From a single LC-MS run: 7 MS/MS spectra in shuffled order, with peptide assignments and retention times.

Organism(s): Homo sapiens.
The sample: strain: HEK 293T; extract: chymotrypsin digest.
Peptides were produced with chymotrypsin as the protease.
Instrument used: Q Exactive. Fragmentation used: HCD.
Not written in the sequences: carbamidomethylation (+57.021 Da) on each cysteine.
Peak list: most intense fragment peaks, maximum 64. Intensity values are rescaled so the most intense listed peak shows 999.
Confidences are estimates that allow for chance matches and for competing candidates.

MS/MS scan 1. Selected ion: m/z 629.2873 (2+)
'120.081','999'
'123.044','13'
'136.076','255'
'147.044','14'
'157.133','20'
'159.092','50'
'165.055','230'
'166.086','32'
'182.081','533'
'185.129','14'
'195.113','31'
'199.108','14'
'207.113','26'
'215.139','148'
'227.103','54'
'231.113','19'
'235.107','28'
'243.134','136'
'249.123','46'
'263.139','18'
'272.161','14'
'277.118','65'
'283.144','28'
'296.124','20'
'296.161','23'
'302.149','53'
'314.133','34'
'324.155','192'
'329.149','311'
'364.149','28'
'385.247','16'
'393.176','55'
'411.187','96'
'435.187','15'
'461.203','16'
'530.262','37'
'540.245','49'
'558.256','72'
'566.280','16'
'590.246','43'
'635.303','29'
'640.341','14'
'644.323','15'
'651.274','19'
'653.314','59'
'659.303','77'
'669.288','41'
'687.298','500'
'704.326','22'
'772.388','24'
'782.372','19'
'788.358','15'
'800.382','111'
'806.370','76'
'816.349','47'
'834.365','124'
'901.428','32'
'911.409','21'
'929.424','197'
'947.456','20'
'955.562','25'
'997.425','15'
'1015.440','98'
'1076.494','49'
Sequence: IEPPESFEFY
Estimated probability: 0.99
Interpreted peaks:
immonium F	120.081
immonium Y	136.076
y1	182.081
int PP	195.113
int EP-CO	199.108
int SF-CO	207.113
a2	215.139
int EP	227.103
int SF	235.107
b2	243.134
int FE-CO	249.123
int FE	277.118
int PES-H2O	296.124
int PES	314.133
int EPP	324.155
y2	329.149
int ESF	364.149
int PPES	411.187
int PESF	461.203
int PPESF	558.256
b5	566.280
int PESFE	590.246
b6-H2O	635.303
b6	653.314
int PPESFE	687.298
a7	772.388
b7-H2O	782.372
b7	800.382
a8	901.428
b8-H2O	911.409
b8	929.424
y8-H2O	997.425
y8	1015.440
b9	1076.494
RT (min): 54.9

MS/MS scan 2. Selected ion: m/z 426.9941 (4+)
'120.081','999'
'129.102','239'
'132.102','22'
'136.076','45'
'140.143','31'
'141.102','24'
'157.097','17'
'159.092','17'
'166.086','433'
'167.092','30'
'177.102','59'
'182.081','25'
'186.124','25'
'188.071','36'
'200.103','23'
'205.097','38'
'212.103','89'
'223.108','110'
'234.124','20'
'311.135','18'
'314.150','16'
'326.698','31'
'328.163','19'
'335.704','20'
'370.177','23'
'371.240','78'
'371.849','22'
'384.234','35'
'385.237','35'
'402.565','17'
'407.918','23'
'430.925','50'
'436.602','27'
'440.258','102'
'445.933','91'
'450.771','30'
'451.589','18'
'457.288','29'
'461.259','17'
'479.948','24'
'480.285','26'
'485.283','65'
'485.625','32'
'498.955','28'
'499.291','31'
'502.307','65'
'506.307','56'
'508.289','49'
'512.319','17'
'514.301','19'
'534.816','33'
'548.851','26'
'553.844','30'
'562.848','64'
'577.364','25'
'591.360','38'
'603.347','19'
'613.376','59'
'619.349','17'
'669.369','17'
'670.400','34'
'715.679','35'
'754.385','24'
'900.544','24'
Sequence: RINTKGVGGKLPNFGF
Estimated probability: 0.99
Interpreted peaks:
immonium F	120.081
int GV-CO	129.102
int GV	157.097
y1	166.086
int KG	186.124
y2-H2O	205.097
int PN	212.103
y2	223.108
b6-H2O^2	326.698
b6^2	335.704
y3	370.177
b3	384.234
b7^2	385.237
b12^3	407.918
b13^3	445.933
a4	457.288
b4	485.283
b10^2	506.307
b11-H2O^2	553.844
b11^2	562.848
b5	613.376
b6	670.400
RT (min): 42.3

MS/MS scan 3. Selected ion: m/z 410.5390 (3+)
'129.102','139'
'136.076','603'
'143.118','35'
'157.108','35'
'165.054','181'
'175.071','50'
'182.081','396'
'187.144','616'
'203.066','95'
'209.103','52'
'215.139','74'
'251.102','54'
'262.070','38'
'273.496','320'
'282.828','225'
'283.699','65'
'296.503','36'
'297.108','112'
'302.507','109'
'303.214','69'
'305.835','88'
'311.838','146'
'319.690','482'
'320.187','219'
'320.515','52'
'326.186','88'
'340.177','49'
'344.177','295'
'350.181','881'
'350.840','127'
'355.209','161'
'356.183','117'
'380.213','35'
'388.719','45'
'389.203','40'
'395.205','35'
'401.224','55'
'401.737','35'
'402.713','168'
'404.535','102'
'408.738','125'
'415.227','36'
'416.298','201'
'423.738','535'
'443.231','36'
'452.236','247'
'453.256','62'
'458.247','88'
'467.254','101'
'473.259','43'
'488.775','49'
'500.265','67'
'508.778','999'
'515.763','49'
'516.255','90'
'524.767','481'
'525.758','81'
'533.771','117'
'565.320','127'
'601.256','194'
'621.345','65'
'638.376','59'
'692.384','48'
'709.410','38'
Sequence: RRLPDAHSDY
Estimated probability: 0.99
Interpreted peaks:
immonium Y	136.076
b2^2	157.108
y1	182.081
y2	297.108
b5^2	319.690
b6^2	355.209
parent-H2O^3	404.535
b7-NH3^2	415.227
b7^2	423.738
b8-H2O^2	458.247
b8^2	467.254
b9-H2O^2	515.763
b9-NH3^2	516.255
b9^2	524.767
b5-NH3	621.345
b5	638.376
b6-NH3	692.384
b6	709.410
RT (min): 21.5

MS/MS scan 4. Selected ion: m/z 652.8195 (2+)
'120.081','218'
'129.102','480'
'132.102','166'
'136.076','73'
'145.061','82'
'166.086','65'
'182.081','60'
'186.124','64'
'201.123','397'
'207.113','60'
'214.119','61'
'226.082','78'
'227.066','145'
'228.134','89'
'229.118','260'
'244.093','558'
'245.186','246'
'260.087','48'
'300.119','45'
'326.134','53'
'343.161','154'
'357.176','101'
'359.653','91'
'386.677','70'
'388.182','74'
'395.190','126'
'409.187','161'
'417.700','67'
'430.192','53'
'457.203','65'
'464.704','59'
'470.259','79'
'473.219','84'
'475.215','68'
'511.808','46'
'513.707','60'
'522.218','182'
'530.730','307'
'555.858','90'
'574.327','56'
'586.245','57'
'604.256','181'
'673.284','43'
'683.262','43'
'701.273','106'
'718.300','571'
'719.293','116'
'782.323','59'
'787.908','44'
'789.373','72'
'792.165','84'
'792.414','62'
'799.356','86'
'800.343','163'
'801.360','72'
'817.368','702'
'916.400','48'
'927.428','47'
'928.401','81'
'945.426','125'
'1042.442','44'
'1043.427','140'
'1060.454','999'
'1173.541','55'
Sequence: SGDKSENVQDLL
Estimated probability: 0.99
Interpreted peaks:
y1	132.102
b2	145.061
int NV-CO	186.124
int DL-CO	201.123
int NV	214.119
int EN-H2O	226.082
int VQ	228.134
int DL	229.118
int EN	244.093
y2	245.186
b3	260.087
int ENV	343.161
int QDL	357.176
b7^2	359.653
b4	388.182
b8^2	409.187
int SENV	430.192
b5-H2O	457.203
b9-NH3^2	464.704
y4-H2O	470.259
b9^2	473.219
b5	475.215
b10-NH3^2	522.218
b10^2	530.730
b6-H2O	586.245
b6	604.256
b7-NH3	701.273
b7	718.300
a8	789.373
b8-H2O	799.356
b8-NH3	800.343
b8	817.368
b9-NH3	928.401
b9	945.426
b10-H2O	1042.442
b10-NH3	1043.427
b10	1060.454
b11	1173.541
RT (min): 39.5

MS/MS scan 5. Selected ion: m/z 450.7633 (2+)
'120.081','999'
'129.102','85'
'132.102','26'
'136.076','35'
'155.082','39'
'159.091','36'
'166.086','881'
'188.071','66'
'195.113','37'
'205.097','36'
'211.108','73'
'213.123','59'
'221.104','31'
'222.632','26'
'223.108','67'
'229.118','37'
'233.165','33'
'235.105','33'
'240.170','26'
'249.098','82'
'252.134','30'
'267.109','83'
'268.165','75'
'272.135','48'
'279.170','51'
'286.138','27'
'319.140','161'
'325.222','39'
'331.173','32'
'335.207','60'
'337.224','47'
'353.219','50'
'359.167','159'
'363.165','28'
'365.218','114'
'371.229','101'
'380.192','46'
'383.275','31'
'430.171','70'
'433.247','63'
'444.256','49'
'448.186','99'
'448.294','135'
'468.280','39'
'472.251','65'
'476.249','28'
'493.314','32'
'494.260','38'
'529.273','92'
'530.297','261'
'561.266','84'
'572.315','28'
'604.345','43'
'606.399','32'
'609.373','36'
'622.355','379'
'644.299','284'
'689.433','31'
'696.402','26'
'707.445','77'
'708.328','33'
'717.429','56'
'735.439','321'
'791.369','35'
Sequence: KIEPPGLF
Estimated probability: 0.99
Interpreted peaks:
immonium F	120.081
int PG	155.082
y1	166.086
int PP	195.113
int PPG	252.134
int PGL	268.165
y2	279.170
b3-H2O	353.219
int PPGL	365.218
b3	371.229
y4	433.247
b4	468.280
y5	530.297
b6-H2O	604.345
b6	622.355
a7	707.445
b7-H2O	717.429
b7	735.439
Looks chimeric with: RDSLGDFIEHY, 3+, precursor 451.21. Ions: b2 272.135, y2 319.140, b3 359.167, y3 448.186, b4 472.251, b5 529.273, y4 561.266, b6 644.299, b7 791.369
RT (min): 44.7

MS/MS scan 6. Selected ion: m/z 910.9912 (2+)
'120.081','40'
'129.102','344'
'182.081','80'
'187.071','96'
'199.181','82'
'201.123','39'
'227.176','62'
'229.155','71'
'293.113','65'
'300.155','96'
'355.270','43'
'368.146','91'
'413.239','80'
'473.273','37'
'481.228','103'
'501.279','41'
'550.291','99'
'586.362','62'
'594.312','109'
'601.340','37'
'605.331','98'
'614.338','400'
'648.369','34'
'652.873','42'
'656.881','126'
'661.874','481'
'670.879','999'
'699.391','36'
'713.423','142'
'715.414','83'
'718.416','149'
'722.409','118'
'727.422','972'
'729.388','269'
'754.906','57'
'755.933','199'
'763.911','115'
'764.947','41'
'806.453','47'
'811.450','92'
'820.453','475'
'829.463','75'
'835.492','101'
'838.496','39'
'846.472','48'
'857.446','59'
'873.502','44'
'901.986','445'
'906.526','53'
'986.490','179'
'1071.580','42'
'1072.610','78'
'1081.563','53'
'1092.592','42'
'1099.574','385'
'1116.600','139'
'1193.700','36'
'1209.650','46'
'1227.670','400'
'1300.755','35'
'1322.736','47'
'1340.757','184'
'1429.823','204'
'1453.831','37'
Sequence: EKSRLDQELKLIGEY
Estimated probability: 0.99
Interpreted peaks:
y1	182.081
int GE	187.071
int LI-CO	199.181
int LI	227.176
y2-H2O	293.113
int IGE	300.155
int LKL	355.270
y3	368.146
int LIGE	413.239
y4	481.228
b4	501.279
b9^2	550.291
y5	594.312
b10-H2O^2	605.331
b10^2	614.338
b11-H2O^2	661.874
b11^2	670.879
b12-H2O^2	718.416
y6	722.409
b12^2	727.422
b6	729.388
b13^2	755.933
b14-H2O^2	811.450
b14^2	820.453
y7	835.492
y14^2	846.472
b7	857.446
parent-H2O^2	901.986
b8	986.490
a9	1071.580
b9-H2O	1081.563
y9	1092.592
b9	1099.574
b10-H2O	1209.650
b10	1227.670
b11-H2O	1322.736
b11	1340.757
b12	1453.831
RT (min): 44.8

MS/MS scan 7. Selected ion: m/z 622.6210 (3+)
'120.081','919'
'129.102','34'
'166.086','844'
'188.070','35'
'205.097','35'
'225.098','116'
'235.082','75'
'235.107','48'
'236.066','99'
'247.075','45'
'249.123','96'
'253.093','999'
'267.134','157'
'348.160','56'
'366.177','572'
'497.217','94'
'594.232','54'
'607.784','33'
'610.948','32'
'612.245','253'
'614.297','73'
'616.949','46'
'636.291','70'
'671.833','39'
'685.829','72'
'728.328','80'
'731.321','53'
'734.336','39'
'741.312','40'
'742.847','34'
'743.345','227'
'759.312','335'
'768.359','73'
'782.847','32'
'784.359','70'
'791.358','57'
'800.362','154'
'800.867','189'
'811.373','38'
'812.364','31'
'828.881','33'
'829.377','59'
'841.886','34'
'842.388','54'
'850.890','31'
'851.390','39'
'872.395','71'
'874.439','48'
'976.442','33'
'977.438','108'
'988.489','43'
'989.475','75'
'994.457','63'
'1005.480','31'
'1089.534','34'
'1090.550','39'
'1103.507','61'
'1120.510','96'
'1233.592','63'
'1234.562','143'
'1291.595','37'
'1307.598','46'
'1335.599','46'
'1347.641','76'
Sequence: DHLMDFLADRGVDNTF
Estimated probability: 0.99
Interpreted peaks:
immonium F	120.081
y1	166.086
a2	225.098
b2-H2O	235.082
int MD	247.075
y2-H2O	249.123
b2	253.093
y2	267.134
b3	366.177
b4	497.217
b5-H2O	594.232
b10^2	607.784
b5	612.245
parent-NH3^3	616.949
b11^2	636.291
b12^2	685.829
a6	731.321
b13-H2O^2	734.336
b13^2	743.345
b6	759.312
b14^2	800.362
b14^2 iso1	800.867
b15-H2O^2	841.886
b15-H2O^2 iso1	842.388
b15^2	850.890
b15^2 iso1	851.390
b7	872.395
y9-H2O	976.442
y9-NH3	977.438
y9	994.457
y10-H2O	1089.534
RT (min): 54.4